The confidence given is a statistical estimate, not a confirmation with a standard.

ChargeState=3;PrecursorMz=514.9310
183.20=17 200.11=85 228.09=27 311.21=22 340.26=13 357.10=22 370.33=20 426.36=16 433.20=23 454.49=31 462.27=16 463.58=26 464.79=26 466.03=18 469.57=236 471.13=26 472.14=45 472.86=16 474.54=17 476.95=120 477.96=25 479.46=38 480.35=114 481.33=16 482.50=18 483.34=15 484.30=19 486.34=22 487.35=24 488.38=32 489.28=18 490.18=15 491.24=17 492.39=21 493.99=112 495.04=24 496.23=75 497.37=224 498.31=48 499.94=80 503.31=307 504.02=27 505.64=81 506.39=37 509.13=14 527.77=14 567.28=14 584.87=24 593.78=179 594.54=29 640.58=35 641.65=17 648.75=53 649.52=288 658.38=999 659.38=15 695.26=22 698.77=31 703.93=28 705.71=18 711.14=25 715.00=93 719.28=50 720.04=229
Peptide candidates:
1. NLENEGK(+8)EDK(+8)ASGK(+8)	confident
Precursor mass error: -2.3 ppm
Protein match: UPF0337 protein SAV0840 (SAV0840, Q99VG5)
Protein positions: 26-39
Species: Staphylococcus aureus
Measured neutral mass: 1541.771 Da
Fragment annotation: 200.11 = a2; 228.09 = b2; 357.10 = b3; 370.33 = y4; 471.13 = b4; 476.95 = y13(3+); 488.38 = y5-18; 593.78 = y11(2+); 649.52 = y12-18(2+); 658.38 = y12(2+); 715.00 = y13(2+)

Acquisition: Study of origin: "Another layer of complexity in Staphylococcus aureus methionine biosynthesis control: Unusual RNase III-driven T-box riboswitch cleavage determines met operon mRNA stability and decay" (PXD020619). Species: Staphylococcus aureus subsp. aureus str. Newman. Proteolytic enzyme: trypsin. Note that fragmentation was by CID. Low-resolution MS/MS; allow 0.5 m/z on fragment masses.